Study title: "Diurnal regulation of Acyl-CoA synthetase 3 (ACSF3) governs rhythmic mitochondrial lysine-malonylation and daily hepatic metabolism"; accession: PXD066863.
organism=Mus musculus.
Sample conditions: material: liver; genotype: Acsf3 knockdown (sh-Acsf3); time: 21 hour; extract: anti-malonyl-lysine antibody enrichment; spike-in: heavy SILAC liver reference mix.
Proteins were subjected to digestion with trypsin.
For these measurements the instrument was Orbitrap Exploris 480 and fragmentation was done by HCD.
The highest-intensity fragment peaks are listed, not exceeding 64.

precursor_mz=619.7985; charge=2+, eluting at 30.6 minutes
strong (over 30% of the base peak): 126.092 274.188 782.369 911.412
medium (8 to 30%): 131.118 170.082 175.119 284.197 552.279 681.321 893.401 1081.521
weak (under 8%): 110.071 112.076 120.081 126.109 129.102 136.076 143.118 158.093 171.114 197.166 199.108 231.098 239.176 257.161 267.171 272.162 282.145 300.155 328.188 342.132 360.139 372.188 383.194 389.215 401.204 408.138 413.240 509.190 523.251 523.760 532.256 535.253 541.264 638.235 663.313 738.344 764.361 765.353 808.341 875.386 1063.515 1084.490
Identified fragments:
175.119 y1
274.188 y2
389.215 y3
552.279 y4
681.321 y5
782.369 y6
911.412 y7
328.188 b2
158.093 y1-17
257.161 y2-17
372.188 y3-17
535.253 y4-17
663.313 y5-18
764.361 y6-18
893.401 y7-18
231.098 int(ET)
342.132 int(ETE-18)
360.139 int(ETE)
408.138 int(EYD)
509.190 int(TEYD)
136.076 imm(Y)
Proposed sequence: LK(mal)ETEYDVR (99%)
PTMs: malonylation on K2
Calculated monoisotopic mass: 1237.5826 Da
Precursor error: -0.2 ppm
Bond coverage: 7 of 8
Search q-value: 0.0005
From protein: Arginase-1 (Arg1, Q61176)
Taxon: Mus musculus